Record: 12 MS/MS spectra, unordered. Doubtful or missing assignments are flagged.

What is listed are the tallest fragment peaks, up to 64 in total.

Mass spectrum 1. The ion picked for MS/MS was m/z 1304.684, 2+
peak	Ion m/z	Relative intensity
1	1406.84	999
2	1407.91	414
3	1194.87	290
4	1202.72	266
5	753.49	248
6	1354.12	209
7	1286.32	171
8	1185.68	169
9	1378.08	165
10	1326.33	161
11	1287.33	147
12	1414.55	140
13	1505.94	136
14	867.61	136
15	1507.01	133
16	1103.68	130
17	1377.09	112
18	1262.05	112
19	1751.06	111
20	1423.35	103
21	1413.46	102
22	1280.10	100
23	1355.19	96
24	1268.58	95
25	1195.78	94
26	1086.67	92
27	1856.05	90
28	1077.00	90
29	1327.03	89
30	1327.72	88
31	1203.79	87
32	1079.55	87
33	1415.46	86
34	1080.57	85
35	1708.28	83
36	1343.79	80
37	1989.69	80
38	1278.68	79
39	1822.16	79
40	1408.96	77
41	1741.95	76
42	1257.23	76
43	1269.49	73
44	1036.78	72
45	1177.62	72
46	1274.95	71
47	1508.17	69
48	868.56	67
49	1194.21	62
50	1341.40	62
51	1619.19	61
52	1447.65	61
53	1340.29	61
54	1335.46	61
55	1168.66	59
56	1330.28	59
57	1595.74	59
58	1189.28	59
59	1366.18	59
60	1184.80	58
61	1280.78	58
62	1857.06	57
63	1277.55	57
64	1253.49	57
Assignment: ELFNAVLANMVPDPMVNPPVITAR (fairly high, 90%)
Formula: C117H190N30O33S2; Theoretical neutral mass: 2607.3553 Da; Explained intensity: 49%; Observed mass: 2607.353 Da
What each peak is:
y7 or y14 2+: 753.49
y8: 867.61
y8 M+1: 868.56
b10-NH3: 1086.67
b10: 1103.68
b11-H2O: 1184.80
b11-NH3: 1185.68
y11: 1194.87
y11 M+1: 1195.78
b11: 1202.72
b11 M+1: 1203.79
y13: 1406.84
y13 M+1: 1407.91
y14: 1505.94
y14 M+1: 1507.01
b16: 1741.95
y16: 1751.06
y17: 1822.16
b17: 1856.05
b17 M+1: 1857.06

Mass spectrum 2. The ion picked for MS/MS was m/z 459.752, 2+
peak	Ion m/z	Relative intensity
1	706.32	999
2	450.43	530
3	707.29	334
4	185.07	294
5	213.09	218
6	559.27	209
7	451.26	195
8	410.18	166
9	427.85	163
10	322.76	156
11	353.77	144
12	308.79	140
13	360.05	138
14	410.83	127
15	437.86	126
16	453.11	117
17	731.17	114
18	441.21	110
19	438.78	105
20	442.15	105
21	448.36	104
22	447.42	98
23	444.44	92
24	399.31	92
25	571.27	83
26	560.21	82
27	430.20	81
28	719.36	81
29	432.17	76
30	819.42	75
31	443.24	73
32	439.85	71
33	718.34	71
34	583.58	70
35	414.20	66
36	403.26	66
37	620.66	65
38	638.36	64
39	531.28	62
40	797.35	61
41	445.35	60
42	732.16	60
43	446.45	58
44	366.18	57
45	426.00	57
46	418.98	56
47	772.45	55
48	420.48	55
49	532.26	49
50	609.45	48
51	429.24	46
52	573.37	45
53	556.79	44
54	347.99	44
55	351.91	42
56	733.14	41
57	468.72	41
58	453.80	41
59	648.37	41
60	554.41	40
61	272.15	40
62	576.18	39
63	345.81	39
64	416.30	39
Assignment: VIM[Oxidation]ESPVK (high, 99%)
Formula: C40H71N9O13S; Theoretical neutral mass: 917.4892 Da; Explained intensity: 47%; Observed mass: 917.489 Da
What each peak is:
a2: 185.07
b2: 213.09
y6 2+: 353.77
b3: 360.05
y7 2+: 410.18
y4: 430.20
p-H2O 2+: 450.43
y5: 559.27
y5 M+1: 560.21
b5: 576.18
y6: 706.32
y6 M+1: 707.29
b7: 772.45
y7: 819.42

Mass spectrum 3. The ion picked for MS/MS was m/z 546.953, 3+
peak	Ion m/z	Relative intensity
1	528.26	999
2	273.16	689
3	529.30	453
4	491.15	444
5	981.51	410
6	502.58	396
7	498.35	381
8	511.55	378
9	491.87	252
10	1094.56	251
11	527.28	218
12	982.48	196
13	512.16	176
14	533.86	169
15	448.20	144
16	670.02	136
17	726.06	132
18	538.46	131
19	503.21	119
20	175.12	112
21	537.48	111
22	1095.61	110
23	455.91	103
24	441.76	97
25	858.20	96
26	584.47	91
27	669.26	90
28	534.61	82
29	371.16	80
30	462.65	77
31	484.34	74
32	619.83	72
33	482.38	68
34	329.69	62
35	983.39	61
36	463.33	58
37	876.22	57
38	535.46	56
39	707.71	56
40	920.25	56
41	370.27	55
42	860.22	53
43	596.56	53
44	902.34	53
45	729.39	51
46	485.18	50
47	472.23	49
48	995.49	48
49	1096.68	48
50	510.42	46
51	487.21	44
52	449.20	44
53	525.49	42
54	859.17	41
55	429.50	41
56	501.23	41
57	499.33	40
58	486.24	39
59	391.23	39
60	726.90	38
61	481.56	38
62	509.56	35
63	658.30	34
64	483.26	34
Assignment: GMIVAVHMAAIPGTDR (high, 99%)
Formula: C70H119N21O20S2; Theoretical neutral mass: 1637.8382 Da; Explained intensity: 50%; Observed mass: 1637.837 Da
What each peak is:
y1: 175.12
y5 2+ or y2-NH3: 273.16
y6 2+: 329.69
y3: 391.23
y4: 448.20
y4 M+1: 449.20
b9 2+: 455.91
b5: 472.23
b10 2+: 491.15
y5-H2O: 527.28
y15 3+ or y5-NH3: 528.26
y11 2+: 584.47
b12 2+: 596.56
y12 2+: 619.83
y6: 658.30
y13 2+: 669.26
y14 2+: 726.06
y7: 729.39
b10: 981.51
b10 M+1: 982.48
b11: 1094.56
b11 M+1: 1095.61

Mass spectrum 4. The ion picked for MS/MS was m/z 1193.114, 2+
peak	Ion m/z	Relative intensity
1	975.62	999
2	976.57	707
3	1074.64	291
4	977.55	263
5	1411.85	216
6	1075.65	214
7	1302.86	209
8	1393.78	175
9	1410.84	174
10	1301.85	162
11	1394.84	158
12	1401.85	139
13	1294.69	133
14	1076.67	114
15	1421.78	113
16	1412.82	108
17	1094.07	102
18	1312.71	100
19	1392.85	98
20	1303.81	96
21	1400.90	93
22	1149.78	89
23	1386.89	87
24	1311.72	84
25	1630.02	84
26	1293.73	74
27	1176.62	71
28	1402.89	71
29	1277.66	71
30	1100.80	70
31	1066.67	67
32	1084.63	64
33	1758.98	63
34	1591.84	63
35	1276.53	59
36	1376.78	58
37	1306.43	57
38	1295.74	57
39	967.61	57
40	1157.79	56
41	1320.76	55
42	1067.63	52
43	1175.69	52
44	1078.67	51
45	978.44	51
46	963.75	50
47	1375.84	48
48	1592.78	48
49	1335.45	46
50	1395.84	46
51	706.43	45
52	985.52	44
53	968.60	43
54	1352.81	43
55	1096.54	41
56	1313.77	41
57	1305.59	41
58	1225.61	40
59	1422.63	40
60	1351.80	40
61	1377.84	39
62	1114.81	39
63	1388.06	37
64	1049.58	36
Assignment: SVGAAGGQEDIVNLVPTAAAATSTGK (low, 60%)
Observed mass: 2384.213 Da
What each peak is:
y8: 706.43
b11-H2O: 967.61
y11: 975.62
y11 M+1: 976.57
b11: 985.52
b12-H2O: 1066.67
y12: 1074.64
y12 M+1: 1075.65
b12: 1084.63
y25 2+: 1149.78
b14-H2O: 1293.73
b14-NH3: 1294.69
b14-NH3 M+1: 1295.74
y14: 1301.85
b14: 1311.72
b15-H2O: 1392.85
b15-NH3: 1393.78
b15-NH3 M+1: 1394.84
y15: 1400.90
b15: 1410.84
b17-NH3: 1591.84
b17-NH3 M+1: 1592.78

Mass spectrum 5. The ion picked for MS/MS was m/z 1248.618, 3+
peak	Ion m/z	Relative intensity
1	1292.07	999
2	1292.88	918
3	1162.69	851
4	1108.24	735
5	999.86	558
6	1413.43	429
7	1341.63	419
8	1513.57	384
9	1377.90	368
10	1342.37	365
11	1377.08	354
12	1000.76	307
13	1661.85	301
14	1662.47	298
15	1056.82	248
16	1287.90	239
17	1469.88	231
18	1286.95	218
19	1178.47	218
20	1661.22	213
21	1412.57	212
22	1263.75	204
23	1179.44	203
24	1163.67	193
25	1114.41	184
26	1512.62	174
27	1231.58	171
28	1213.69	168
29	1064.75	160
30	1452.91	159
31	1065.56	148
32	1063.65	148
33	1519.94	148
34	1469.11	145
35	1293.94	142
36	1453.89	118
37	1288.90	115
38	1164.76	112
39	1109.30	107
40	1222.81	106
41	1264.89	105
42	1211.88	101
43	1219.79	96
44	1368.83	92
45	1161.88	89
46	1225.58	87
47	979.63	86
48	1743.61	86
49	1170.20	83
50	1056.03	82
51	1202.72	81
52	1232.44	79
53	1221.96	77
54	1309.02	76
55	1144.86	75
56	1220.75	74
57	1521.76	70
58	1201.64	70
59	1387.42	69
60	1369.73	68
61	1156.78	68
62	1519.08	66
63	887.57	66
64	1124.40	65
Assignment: IFYPSLSLAAVGGLEDLPGAGAEEAHDSVSSQALTDR (fairly high, 90%)
Formula: C163H255N43O58; Theoretical neutral mass: 3742.8326 Da; Explained intensity: 37%; Observed mass: 3742.832 Da
What each peak is:
y30 3+: 979.63
y20 2+: 999.86
y21 2+: 1056.03
b10 or y10: 1063.65
b11: 1162.69
b11 M+1: 1163.67
y11: 1178.47
y11 M+1: 1179.44
b12-H2O: 1201.64
b12: 1219.79
b12 M+1: 1220.75
y26 2+: 1292.07
y27 2+ or b27 2+: 1341.63
y28 2+: 1377.08
y29 2+: 1412.57
y30 2+ or b30-H2O 2+: 1469.11
y31 2+ or b31-H2O 2+: 1512.62
y34 2+: 1661.22

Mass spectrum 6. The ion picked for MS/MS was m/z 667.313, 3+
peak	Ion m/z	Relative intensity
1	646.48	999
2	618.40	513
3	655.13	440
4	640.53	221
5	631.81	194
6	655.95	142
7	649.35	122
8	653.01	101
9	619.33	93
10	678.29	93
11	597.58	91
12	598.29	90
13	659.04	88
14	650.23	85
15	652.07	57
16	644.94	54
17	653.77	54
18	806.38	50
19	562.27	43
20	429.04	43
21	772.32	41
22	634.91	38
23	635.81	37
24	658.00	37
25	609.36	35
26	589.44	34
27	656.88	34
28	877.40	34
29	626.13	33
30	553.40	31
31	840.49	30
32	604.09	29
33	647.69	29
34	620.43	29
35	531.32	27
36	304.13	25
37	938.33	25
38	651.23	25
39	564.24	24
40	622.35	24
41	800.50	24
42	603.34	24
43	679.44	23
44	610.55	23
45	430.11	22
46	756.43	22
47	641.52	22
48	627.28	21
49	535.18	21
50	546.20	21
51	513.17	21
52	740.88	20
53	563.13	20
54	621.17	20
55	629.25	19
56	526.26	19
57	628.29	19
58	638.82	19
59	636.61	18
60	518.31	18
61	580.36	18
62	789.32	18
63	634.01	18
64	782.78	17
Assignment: HMLVQTGQNNAQGTTDER (fairly high, 90%)
Formula: C79H130N28O31S; Theoretical neutral mass: 1998.9178 Da; Explained intensity: 10%; Observed mass: 1998.917 Da
What each peak is:
y2: 304.13
b11 2+: 597.58
b5: 609.36
y5: 621.17
b12-H2O 2+: 653.01
y6: 678.29
y6 M+1: 679.44
b14 2+: 740.88
y7: 806.38

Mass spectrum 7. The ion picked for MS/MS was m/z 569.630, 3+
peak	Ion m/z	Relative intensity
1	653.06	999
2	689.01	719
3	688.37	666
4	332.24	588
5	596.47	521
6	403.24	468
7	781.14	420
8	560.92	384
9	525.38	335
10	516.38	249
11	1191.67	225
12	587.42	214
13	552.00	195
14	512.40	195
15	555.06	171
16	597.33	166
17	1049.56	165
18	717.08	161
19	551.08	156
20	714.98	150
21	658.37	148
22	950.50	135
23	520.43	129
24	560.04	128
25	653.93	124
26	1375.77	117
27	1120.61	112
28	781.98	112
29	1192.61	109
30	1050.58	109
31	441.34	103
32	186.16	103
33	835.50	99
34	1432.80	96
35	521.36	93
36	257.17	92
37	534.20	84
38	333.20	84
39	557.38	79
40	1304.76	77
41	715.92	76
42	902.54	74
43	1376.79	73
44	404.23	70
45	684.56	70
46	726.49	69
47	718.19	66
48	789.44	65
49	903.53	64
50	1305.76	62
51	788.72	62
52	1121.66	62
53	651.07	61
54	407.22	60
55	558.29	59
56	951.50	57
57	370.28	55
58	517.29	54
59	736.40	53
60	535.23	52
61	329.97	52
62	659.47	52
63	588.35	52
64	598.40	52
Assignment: MFQLSEVDVAALAGKQ (high, 99%)
Formula: C75H123N19O24S; Theoretical neutral mass: 1705.8709 Da; Explained intensity: 74%; Observed mass: 1705.868 Da
What each peak is:
y2-H2O: 257.17
y7 2+: 329.97
y3: 332.24
y8-H2O 2+: 370.28
y4: 403.24
y4 M+1: 404.23
b3: 407.22
y5: 516.38
y5 M+1: 517.29
b4: 520.43
b9 2+: 525.38
y11 2+: 551.08
b10-H2O 2+: 552.00
b10 2+: 560.92
y6: 587.42
y6 M+1: 588.35
b11 2+: 596.47
y13 2+: 651.07
b12 2+: 653.06
y7: 658.37
y7 M+1: 659.47
b13 2+: 688.37
y14 2+: 714.98
b14 2+: 717.08
b6: 736.40
b15 2+: 781.14
y15 2+: 788.72
b7: 835.50
b8: 950.50
b8 M+1: 951.50
b9: 1049.56
b9 M+1: 1050.58
b10: 1120.61
b10 M+1: 1121.66
b11: 1191.67
b11 M+1: 1192.61
b12: 1304.76
b12 M+1: 1305.76
b13: 1375.77
b13 M+1: 1376.79
b14: 1432.80

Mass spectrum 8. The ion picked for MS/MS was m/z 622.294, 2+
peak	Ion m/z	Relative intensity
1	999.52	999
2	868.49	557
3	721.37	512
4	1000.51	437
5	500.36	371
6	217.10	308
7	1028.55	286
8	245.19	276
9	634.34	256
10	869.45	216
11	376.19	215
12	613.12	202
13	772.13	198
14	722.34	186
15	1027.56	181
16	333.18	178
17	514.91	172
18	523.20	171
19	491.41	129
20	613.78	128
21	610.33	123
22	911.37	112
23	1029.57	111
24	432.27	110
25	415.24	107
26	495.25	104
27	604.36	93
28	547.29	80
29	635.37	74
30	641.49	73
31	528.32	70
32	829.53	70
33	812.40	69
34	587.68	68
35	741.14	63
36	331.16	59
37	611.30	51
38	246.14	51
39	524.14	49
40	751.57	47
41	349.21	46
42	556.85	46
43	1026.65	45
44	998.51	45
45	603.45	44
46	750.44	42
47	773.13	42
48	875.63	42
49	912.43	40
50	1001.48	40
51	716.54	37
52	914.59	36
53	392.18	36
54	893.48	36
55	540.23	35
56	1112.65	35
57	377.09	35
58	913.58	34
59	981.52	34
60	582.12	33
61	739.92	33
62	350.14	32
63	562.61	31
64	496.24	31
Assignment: MIMFSSDVSAR (high, 99%)
Formula: C52H86N14O17S2; Theoretical neutral mass: 1242.5737 Da; Explained intensity: 73%; Observed mass: 1242.573 Da
What each peak is:
a2: 217.10
b2: 245.19
y2: 246.14
y3: 333.18
b3: 376.19
b3 M+1: 377.09
y4-NH3: 415.24
y4: 432.27
y9-H2O 2+: 491.41
a4: 495.25
y9 2+: 500.36
b4: 523.20
b4 M+1: 524.14
y5: 547.29
y10 2+: 556.85
b5: 610.33
b5 M+1: 611.30
p-H2O 2+: 613.12
y6: 634.34
y6 M+1: 635.37
y7: 721.37
y7 M+1: 722.34
b7: 812.40
y8: 868.49
y8 M+1: 869.45
b8-H2O: 893.48
b8: 911.37
b8 M+1: 912.43
y9-H2O: 981.52
b9: 998.51
y9: 999.52
y9 M+1: 1000.51
y10: 1112.65

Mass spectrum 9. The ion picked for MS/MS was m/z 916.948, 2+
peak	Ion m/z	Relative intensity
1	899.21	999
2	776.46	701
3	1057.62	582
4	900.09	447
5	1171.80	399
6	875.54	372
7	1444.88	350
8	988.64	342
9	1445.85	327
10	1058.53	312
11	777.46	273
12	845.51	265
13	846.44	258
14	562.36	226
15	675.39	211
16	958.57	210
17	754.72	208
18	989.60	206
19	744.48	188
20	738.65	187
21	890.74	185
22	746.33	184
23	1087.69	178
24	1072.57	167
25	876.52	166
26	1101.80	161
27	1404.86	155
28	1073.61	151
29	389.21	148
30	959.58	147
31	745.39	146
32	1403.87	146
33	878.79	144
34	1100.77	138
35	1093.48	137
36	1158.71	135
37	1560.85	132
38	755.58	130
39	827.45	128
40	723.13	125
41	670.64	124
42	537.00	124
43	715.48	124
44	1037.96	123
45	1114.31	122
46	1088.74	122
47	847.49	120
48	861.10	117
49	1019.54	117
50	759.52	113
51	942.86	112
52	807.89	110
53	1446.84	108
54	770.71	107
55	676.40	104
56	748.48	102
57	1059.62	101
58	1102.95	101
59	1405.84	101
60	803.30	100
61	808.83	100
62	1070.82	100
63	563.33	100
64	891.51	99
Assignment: C[Carbamidomethyl]LDPMEVLVTLENSGR (fairly high, 90%)
Formula: C76H129N21O27S2; Theoretical neutral mass: 1831.8808 Da; Explained intensity: 47%; Observed mass: 1831.881 Da
What each peak is:
b3: 389.21
y5: 562.36
y5 M+1: 563.33
y6: 675.39
y6 M+1: 676.40
y13 2+: 723.13
b6: 746.33
y7: 776.46
y7 M+1: 777.46
b7-H2O: 827.45
b7: 845.51
y8: 875.54
y8 M+1: 876.52
b8: 958.57
b8 M+1: 959.58
y9: 988.64
y9 M+1: 989.60
b9: 1057.62
b9 M+1: 1058.53
y10: 1087.69
y10 M+1: 1088.74
b10: 1158.71
y13: 1444.88
y13 M+1: 1445.85

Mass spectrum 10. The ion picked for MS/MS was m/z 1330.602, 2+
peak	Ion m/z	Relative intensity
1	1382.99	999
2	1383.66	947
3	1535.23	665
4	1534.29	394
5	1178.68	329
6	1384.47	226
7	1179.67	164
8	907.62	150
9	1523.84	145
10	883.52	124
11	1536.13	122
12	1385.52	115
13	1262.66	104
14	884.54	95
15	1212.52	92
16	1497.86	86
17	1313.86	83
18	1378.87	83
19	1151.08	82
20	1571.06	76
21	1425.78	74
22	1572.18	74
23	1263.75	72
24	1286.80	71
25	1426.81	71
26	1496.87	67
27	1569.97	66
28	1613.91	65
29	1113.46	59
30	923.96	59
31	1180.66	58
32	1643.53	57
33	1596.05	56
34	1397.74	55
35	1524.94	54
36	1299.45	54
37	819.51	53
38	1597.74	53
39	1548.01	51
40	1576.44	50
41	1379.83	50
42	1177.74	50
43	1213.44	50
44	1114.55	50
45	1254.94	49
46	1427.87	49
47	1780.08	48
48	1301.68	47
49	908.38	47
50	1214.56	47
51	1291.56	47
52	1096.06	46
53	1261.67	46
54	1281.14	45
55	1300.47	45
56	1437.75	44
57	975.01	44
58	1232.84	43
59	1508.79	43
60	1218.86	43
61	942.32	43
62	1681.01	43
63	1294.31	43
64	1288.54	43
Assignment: LLNDYSNAC[Carbamidomethyl]LAVNVDDPESFTM[Oxidation]R (low, 60%)
Observed mass: 2659.189 Da
What each peak is:
y7: 883.52
y9: 1113.46
y9 M+1: 1114.55
y10: 1212.52
y10 M+1: 1213.44
y12: 1425.78
y12 M+1: 1426.81
y13: 1496.87
b14: 1548.01

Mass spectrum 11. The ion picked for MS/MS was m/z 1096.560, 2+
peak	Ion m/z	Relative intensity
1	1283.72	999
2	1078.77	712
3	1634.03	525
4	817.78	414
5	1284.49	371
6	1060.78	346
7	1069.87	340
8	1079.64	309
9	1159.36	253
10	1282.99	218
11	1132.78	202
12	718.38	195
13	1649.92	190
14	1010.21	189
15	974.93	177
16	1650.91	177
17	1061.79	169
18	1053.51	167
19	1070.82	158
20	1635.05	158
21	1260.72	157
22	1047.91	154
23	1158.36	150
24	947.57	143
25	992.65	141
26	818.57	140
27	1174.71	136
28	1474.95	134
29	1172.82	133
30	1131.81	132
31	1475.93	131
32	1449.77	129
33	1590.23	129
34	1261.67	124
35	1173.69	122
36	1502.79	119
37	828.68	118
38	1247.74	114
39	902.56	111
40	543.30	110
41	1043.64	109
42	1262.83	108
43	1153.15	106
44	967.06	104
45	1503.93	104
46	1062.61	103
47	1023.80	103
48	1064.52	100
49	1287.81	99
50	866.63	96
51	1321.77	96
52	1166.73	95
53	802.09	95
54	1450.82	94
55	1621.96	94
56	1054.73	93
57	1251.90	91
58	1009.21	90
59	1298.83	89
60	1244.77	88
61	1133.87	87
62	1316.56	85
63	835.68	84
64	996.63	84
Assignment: MLGQLFNKETQAIFFNYK (fairly high, 90%)
Formula: C103H154N24O27S; Theoretical neutral mass: 2191.1136 Da; Explained intensity: 17%; Observed mass: 2191.105 Da
What each peak is:
b5: 543.30
y5: 718.38
y7: 902.56
b9-H2O: 1043.64
y9: 1131.81
y10: 1260.72
y10 M+1: 1261.67
b13: 1474.95
b13 M+1: 1475.93
y12: 1502.79
y12 M+1: 1503.93
b14: 1621.96
y13: 1649.92
y13 M+1: 1650.91

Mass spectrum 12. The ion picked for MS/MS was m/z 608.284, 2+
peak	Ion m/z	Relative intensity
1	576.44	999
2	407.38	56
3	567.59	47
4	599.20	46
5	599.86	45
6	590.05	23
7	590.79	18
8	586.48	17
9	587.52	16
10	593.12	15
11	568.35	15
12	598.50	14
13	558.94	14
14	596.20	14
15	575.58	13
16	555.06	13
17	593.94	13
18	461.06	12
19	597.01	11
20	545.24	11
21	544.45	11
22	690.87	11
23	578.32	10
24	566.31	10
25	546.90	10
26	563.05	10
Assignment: RMEM[Oxidation]VGTGYR (low, 40%); else RM[Oxidation]EMVGTGYR (very low, 20%)
Positional isomers that this scan does not fully resolve.
Observed mass: 1214.553 Da
What each peak is for the first candidate:
p-H2O 2+: 599.20

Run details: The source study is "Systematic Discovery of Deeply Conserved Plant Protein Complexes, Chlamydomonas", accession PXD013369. Sample species: Chlamydomonas reinhardtii. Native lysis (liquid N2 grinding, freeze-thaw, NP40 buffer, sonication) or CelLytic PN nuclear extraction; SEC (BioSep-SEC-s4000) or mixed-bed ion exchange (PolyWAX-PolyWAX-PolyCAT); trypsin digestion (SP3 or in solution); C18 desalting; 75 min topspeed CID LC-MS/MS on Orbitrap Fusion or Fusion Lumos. The digesting enzyme was trypsin. MS2 resolution: low (0.5 m/z tolerance).